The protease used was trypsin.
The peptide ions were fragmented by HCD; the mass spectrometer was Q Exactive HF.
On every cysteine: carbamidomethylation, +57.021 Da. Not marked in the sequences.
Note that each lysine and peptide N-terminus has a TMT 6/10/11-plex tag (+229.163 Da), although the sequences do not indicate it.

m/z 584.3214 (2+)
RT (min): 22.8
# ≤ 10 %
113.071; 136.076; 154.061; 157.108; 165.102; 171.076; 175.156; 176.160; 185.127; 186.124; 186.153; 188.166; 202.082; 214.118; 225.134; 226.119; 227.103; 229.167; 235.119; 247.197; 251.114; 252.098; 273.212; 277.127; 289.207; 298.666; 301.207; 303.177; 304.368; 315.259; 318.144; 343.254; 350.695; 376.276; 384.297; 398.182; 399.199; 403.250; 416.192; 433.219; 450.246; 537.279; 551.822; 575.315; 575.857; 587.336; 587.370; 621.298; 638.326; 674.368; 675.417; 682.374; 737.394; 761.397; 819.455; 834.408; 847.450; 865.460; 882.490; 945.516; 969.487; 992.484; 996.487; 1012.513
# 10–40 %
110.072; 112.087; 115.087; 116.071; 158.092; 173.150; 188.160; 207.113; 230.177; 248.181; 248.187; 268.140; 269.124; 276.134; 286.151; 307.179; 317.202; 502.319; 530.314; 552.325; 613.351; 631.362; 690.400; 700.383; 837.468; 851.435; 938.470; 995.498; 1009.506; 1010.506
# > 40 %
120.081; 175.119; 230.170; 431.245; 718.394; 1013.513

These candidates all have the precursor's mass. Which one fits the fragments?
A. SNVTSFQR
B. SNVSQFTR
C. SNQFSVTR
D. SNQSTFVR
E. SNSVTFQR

Chosen: A (SNVTSFQR). Matched b and y ions: 13 for A, 7 for B, 5 for C, 5 for D and 9 for E.

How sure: confident
Ion assignments: y1 at 175.119, y2 at 303.177, y3 at 450.246, y4 at 537.279, y5 at 638.326, y6 at 737.394, y7 at 851.435, b1 at 317.202, b2 at 431.245, b3 at 530.314, b4 at 631.362, b5 at 718.394, b6 at 865.460, y1-H2O at 157.108, y1-NH3 at 158.092, y2-NH3 at 286.151, y3-NH3 at 433.219, y5-NH3 at 621.298, y7-NH3 at 834.408, b4-H2O at 613.351, b5-H2O at 700.383, b6-H2O at 847.450, a1 at 289.207, a2 at 403.250, a3 at 502.319, a5 at 690.400, a6 at 837.468, precursor-H2O++ at 575.315, int NV-CO at 186.124, int NV at 214.118, int FQ at 276.134, imm(R-NH3) at 112.087, imm(F) at 120.081, intact tag at 230.170